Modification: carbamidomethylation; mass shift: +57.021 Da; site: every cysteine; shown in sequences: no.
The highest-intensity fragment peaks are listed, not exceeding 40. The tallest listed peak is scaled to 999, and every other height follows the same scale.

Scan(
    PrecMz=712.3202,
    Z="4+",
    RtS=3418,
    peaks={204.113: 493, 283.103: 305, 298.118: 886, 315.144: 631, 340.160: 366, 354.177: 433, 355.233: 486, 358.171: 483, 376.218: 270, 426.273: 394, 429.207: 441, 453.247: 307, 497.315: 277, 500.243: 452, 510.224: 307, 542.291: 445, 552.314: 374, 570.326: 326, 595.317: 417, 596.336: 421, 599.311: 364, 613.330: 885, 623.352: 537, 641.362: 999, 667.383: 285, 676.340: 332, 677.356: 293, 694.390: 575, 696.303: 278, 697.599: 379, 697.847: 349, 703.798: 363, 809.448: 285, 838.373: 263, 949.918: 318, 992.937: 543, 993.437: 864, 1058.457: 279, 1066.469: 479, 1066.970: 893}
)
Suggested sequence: WQEGNVFSCS[+27.9949]VM[+15.9949]HEALHNHYTQK, less likely
Interpreted peaks: 298.118 [b2-NH3], 315.144 [b2], 376.218 [y3], 676.340 [y5], 696.303 [b6-H2O], 949.918 [y15++], 993.437 [y16++], 1058.457 [y17-NH3++], 1066.970 [y17++]

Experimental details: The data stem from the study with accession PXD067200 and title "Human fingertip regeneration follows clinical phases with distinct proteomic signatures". The sample under study is from Homo sapiens. Wound fluid proteins separated by gel; gel regions excised, reduced, alkylated, in-gel trypsin digested; retention time peptide standards spiked; nano-LC with trap column, 90 min gradient; Q Exactive HF data-dependent acquisition, label-free. enzyme=trypsin. The instrument in this experiment was Q Exactive HF.